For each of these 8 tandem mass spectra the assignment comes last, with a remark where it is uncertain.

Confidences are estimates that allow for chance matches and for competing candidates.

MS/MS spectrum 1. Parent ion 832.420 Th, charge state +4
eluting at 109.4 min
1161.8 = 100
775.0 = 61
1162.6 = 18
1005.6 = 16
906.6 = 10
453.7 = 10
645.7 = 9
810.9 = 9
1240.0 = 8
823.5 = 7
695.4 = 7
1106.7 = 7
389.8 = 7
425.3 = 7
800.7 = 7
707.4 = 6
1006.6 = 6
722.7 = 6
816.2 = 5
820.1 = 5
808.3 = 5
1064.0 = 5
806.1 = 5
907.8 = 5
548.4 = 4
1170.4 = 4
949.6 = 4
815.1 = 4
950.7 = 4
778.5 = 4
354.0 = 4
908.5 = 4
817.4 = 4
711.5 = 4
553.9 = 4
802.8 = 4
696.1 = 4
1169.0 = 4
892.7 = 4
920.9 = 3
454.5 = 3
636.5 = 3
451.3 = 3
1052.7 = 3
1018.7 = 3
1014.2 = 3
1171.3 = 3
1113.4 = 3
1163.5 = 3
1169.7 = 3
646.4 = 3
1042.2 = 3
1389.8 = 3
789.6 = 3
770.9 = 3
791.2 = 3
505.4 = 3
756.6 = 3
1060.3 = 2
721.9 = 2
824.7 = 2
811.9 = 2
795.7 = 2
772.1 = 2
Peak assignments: none made
Call: none found

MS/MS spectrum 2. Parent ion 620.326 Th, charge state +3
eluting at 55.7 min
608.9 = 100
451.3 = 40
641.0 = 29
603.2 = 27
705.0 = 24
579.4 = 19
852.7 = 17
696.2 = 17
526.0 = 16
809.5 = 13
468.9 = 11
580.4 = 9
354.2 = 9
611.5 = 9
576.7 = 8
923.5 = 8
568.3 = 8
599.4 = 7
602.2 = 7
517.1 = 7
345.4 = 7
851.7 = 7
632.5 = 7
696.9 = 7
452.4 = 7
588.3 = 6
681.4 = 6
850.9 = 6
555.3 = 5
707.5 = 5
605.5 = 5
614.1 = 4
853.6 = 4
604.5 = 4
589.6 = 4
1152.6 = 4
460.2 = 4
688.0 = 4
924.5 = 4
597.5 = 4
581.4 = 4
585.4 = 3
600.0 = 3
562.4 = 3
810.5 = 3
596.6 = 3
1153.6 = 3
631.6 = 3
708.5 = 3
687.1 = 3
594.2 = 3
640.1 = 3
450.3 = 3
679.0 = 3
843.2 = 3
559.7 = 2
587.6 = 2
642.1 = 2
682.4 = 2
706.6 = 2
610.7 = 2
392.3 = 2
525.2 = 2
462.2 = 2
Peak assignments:
ion	m/z
y_1	451.3
y_2	579.4
y_3	707.5
y_3++	354.2
y_5++	468.9
y_6++	526.0
b_1	392.3
b_4	681.4
b_5	809.5
b_6	923.5
b_8	1152.6
b_9++	641.0
b_10++	705.0
y_1 iso1	452.4
b_4 iso1	682.4
y_3 iso1	708.5
b_5 iso1	810.5
b_6 iso1	924.5
b_8 iso1	1153.6
Call: (+304.21)-SSTTQNNN(+0.98)QQK(+304.21) (0.55); alternatively (+304.21)-SSTTQNN(+0.98)NQQK(+304.21) (0.35); alternatively (+304.21)-SSTTQN(+0.98)NNQQK(+304.21) (0.05)

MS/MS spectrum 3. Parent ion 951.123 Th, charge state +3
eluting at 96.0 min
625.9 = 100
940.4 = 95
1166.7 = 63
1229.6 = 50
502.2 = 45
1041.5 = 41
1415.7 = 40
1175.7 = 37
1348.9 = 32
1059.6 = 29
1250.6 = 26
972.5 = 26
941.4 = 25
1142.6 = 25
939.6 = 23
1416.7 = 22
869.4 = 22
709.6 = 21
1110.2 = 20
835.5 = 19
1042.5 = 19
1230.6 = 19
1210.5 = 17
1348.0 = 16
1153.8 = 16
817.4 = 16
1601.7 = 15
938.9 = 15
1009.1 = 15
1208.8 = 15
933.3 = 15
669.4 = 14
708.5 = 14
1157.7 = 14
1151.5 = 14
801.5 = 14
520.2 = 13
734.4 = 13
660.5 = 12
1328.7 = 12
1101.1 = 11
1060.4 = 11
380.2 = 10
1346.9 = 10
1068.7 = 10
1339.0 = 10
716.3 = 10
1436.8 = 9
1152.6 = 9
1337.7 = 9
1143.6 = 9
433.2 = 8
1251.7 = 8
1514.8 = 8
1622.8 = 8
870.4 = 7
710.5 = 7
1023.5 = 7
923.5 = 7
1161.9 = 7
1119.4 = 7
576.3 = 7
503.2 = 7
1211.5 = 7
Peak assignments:
ion	m/z
y_5	433.2
y_6	520.2
y_8	734.4
y_9	835.5
y_10	972.5
y_11	1041.5
y_12	1142.6
y_13	1229.6
y_14	1328.7
y_15	1415.7
y_15++	708.5
y_16	1514.8
y_17	1601.7
y_17++	801.5
y_25++	1208.8
b_5	869.4
b_6	940.4
b_8	1151.5
b_8++	576.3
b_9	1250.6
b_9++	625.9
b_10	1337.7
b_10++	669.4
b_11	1436.8
b_13	1622.8
b_17++	1009.1
b_18++	1059.6
b_19++	1110.2
b_20++	1166.7
b_21++	1210.5
y_6-H2O	502.2
y_8-H2O	716.3
y_9-H2O	817.4
y_11-H2O	1023.5
b_19-H2O++	1101.1
b_20-H2O++	1157.7
b_5 iso1	870.4
b_6 iso1	941.4
y_11 iso1	1042.5
y_12 iso1	1143.6
b_8 iso1	1152.6
y_13 iso1	1230.6
b_9 iso1	1251.7
y_15 iso1	1416.7
Call: (+304.21)-MSGEC(+57.02)APNVSVSVSTS(-18.01)HTTISGGGSR (0.60); alternatively (+304.21)-MSGEC(+57.02)APNVSVSVST(-18.01)SHTTISGGGSR (0.15); alternatively (+304.21)-MSGEC(+57.02)APNVSVSVS(-18.01)TSHTTISGGGSR (0.10)

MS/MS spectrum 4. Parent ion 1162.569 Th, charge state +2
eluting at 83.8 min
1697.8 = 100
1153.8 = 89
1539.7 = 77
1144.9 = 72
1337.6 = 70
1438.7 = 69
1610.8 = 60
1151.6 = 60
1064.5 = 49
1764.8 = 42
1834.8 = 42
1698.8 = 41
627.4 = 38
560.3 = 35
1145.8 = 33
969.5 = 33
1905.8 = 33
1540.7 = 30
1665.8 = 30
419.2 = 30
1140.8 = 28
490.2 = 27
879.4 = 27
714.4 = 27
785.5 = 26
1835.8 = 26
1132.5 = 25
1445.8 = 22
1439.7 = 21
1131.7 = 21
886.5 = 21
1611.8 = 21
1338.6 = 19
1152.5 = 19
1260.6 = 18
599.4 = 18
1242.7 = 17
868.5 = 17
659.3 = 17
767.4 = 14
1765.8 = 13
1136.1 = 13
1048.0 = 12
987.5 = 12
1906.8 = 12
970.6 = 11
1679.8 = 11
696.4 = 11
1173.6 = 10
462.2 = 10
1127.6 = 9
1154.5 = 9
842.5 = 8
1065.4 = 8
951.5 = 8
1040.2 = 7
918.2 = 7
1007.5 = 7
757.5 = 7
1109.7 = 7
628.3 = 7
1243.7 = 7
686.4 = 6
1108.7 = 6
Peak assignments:
ion	m/z
y_5	560.3
y_8	879.4
y_9	1007.5
y_10	1064.5
y_11	1151.6
y_12	1337.6
y_13	1438.7
y_14	1539.7
y_15	1610.8
y_16	1697.8
y_17	1834.8
y_17++	918.2
y_18	1905.8
b_1	419.2
b_2	490.2
b_3	627.4
b_4	714.4
b_5	785.5
b_6	886.5
b_7	987.5
b_8	1173.6
b_9	1260.6
b_10++	659.3
b_11	1445.8
b_14	1764.8
b_17++	1040.2
y_16-H2O	1679.8
b_4-H2O	696.4
b_5-H2O	767.4
b_6-H2O	868.5
b_7-H2O	969.5
b_9-H2O	1242.7
a_2	462.2
a_3	599.4
a_4	686.4
a_5	757.5
prec-H2O++	1153.8
b_3 iso1	628.3
y_10 iso1	1065.4
y_11 iso1	1152.5
y_12 iso1	1338.6
y_13 iso1	1439.7
y_14 iso1	1540.7
y_15 iso1	1611.8
y_16 iso1	1698.8
b_14 iso1	1765.8
y_17 iso1	1835.8
y_18 iso1	1906.8
Call: (+304.21)-NAHSATTWSGQYVGGAE(+57.02)AR (0.35)

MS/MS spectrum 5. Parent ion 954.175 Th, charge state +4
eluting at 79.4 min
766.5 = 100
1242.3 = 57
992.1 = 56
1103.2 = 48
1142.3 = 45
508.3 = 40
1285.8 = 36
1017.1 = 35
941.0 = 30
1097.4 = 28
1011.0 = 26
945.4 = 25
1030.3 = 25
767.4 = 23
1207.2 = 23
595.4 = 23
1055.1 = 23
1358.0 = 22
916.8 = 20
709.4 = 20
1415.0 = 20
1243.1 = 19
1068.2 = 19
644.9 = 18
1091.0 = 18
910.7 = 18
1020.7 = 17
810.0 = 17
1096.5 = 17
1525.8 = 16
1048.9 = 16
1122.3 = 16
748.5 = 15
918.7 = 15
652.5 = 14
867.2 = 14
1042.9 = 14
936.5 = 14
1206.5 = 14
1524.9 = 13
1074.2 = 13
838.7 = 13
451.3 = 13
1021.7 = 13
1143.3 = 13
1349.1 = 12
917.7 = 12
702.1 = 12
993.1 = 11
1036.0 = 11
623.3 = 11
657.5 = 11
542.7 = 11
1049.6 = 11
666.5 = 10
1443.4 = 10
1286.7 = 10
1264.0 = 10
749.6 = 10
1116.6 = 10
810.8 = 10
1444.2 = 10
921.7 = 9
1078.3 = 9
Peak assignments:
ion	m/z
y_1	451.3
y_2	508.3
y_3	595.4
y_4	652.5
y_5	709.4
y_6	766.5
y_13++	666.5
y_27++	1264.0
b_11++	542.7
b_13++	644.9
b_17++	810.0
b_18++	838.7
b_19++	867.2
b_20++	910.7
b_21++	992.1
b_22++	1020.7
b_23++	1048.9
b_27++	1242.3
b_28++	1285.8
b_30++	1358.0
b_32++	1415.0
b_33++	1443.4
b_34++	1524.9
y_6-H2O	748.5
b_15++ or y_14++	702.1
y_24++ or b_25++	1142.3
b_26++ or y_25++	1206.5
y_6 iso1	767.4
Call: (+304.21)-GGSGGSHGGGS(-18.01)GFGGESGGSYGGGEEASGSGGGYGGGSGK(+304.21) (0.25); alternatively (+304.21)-GGS(-18.01)GGSHGGGSGFGGESGGSYGGGEEASGSGGGYGGGSGK(+304.21) (0.25); alternatively (+304.21)-GGSGGS(-18.01)HGGGSGFGGESGGSYGGGEEASGSGGGYGGGSGK(+304.21) (0.25)

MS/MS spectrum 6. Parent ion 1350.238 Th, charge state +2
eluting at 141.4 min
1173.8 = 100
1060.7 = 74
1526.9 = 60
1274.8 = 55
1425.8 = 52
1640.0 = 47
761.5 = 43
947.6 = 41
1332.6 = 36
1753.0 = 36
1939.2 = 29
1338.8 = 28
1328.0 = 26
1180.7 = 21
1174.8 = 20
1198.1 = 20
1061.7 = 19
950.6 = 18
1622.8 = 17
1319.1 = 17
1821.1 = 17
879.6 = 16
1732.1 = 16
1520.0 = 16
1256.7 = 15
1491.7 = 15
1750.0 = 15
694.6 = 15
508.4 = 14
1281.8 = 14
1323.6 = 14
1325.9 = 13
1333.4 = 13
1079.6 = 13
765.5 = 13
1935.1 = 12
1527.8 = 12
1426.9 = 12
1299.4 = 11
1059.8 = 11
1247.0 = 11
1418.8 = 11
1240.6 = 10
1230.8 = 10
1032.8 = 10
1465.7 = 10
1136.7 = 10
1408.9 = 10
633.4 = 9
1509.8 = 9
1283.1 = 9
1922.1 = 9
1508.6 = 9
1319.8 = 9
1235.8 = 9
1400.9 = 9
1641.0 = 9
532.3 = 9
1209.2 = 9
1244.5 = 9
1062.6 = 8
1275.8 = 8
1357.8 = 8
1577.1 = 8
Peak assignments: none made
Call: no confident match

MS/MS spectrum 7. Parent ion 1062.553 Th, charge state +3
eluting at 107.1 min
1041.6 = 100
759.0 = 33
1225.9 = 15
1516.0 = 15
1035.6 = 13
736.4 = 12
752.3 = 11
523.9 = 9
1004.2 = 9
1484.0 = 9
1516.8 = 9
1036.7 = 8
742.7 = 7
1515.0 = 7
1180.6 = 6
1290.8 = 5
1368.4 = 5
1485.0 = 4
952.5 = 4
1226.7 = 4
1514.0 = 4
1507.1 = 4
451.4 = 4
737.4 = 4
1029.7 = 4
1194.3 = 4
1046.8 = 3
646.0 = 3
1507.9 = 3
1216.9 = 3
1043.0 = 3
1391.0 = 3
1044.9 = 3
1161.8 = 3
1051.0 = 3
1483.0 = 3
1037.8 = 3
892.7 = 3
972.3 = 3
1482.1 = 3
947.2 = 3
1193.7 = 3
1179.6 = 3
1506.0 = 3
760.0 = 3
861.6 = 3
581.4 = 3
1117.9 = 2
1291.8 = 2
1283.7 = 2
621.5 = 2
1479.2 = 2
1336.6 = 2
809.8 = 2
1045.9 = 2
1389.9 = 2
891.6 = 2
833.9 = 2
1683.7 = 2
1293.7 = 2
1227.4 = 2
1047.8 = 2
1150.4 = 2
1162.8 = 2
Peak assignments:
ion	m/z
y_1	451.4
y_3	1046.8
y_3++	523.9
y_4	1161.8
y_5	1290.8
y_5++	646.0
y_6	1389.9
y_7++	752.3
y_10++	947.2
y_13++	1117.9
y_15++	1225.9
y_18++	1391.0
b_3	621.5
b_4	736.4
b_6	952.5
b_8	1179.6
b_9	1293.7
b_12	1683.7
b_18++	1368.4
y_3-NH3	1029.7
y_11++ or b_15-H2O++	1004.2
b_4 iso1	737.4
y_3 iso1	1047.8
y_4 iso1	1162.8
y_5 iso1	1291.8
Call: (+304.21)-TSQN(+0.98)SELNNM(+15.99)QDLVEDYK(+304.21)K(+304.21) (0.90)
Modified residues: a TMTpro tag on the N-terminus, deamidation on N4, oxidation on M10, a TMTpro tag on K18 and a TMTpro tag on K19 | Matched intensity: 29%

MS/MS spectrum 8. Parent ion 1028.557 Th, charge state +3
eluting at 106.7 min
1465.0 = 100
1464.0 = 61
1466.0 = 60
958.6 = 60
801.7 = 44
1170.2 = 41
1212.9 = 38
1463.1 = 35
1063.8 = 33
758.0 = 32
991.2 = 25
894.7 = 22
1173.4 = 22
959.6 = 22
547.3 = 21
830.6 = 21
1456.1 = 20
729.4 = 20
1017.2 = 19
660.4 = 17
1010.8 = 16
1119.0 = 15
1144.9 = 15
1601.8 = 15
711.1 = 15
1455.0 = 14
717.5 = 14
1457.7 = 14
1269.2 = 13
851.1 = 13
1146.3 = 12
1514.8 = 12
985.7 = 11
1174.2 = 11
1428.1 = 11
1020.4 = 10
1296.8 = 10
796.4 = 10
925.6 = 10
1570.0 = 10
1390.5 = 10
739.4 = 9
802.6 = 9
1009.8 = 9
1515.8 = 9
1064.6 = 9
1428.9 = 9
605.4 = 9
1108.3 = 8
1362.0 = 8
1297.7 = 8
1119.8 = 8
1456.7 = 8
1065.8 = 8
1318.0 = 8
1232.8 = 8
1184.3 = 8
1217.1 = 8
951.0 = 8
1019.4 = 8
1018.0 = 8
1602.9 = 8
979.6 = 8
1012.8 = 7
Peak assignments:
ion	m/z
y_5	739.4
y_9	1232.8
y_11	1457.7
y_11++	729.4
y_12	1514.8
y_12++	758.0
y_13	1601.8
y_13++	801.7
y_14++	851.1
y_15++	894.7
y_16++	951.0
y_17++	979.6
y_19++	1063.8
y_21++	1184.3
y_22++	1212.9
y_23++	1269.2
y_25++	1362.0
b_3	547.3
b_4	660.4
b_5	717.5
b_6	830.6
b_7	958.6
b_11	1296.8
b_14	1570.0
b_21++	1173.4
b_22++	1217.1
b_7 iso1	959.6
b_11 iso1	1297.7
y_12 iso1	1515.8
y_13 iso1	1602.9
Call: (+304.21)-GGQIGLQAPGLSVSGPQGH(+57.02)LESGSGK(+304.21) (0.30); alternatively (+304.21)-GGQIGLQAPGLSVSGPQGHLE(+57.02)SGSGK(+304.21) (0.30)

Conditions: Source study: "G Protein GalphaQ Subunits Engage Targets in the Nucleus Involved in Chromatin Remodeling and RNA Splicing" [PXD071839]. The sample was taken from Homo sapiens. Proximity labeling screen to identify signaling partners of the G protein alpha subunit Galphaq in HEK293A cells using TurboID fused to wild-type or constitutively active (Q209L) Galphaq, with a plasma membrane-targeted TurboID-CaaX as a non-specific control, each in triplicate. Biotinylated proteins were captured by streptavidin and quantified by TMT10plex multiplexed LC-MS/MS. Sample conditions: strain: HEK293A; material: cells; extract: streptavidin pulldown of biotinylated proteins; multiplexed conditions: Galphaq(Q209L)-TurboID, Galphaq(wild type)-TurboID, TurboID-CaaX control. Digestion of the proteins employed trypsin. Instrument: Orbitrap Fusion (fragmentation by CID). Fragment tolerance: 0.5 m/z.